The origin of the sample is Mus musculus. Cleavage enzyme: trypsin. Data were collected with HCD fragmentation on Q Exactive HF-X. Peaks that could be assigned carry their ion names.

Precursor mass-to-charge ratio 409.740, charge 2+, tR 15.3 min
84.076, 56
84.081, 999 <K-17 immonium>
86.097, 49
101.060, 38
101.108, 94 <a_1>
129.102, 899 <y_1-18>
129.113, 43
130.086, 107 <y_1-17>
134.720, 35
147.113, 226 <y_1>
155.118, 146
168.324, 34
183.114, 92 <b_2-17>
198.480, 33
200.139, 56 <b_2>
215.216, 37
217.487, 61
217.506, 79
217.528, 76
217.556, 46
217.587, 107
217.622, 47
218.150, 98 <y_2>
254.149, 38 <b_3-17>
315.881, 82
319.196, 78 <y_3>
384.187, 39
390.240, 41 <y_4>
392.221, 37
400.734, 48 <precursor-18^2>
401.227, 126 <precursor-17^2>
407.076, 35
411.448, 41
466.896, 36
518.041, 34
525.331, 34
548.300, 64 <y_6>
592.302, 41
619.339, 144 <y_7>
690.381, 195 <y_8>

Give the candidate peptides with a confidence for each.
KAAGTATAK
Estimated confidence: 99%